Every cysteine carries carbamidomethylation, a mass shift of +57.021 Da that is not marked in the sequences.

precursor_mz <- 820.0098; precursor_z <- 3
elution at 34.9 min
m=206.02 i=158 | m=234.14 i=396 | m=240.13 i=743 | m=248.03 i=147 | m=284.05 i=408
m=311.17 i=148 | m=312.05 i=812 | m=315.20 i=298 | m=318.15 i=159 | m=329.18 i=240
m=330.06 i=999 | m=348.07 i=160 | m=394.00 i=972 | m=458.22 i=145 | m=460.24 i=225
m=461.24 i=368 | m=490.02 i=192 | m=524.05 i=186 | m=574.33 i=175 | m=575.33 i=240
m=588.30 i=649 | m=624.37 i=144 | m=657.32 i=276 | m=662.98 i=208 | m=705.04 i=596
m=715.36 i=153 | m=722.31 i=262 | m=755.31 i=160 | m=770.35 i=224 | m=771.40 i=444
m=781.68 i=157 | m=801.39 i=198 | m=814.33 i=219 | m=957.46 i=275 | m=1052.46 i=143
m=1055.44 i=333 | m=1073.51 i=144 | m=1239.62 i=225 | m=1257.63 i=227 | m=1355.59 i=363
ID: EKAEEEGGSEEEVGDKS(ph)PQESK
Confidence: 0.90
Precursor error: +0.3 ppm; Bond coverage: 5 of 21; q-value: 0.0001; Organism: Rattus norvegicus; Observed mass: 2457.008 Da
Marked peaks:
m/z 240.13: b2-18
m/z 588.30: y5
m/z 234.14: y2
m/z 1055.44: y9
m/z 657.32: y6-98
m/z 957.46: y9-98
m/z 329.18: b3
m/z 814.33: parent-17^3
m/z 311.17: b3-18
m/z 458.22: b4

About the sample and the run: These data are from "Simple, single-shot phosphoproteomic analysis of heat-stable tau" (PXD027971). Species in the dataset: Macaca mulatta and Rattus norvegicus. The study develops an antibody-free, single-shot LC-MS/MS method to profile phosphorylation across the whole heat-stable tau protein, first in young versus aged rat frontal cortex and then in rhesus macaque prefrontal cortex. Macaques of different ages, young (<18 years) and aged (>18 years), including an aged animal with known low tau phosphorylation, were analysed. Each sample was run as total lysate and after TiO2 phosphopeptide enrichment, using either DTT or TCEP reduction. enzyme=trypsin. The instrument used was Q Exactive.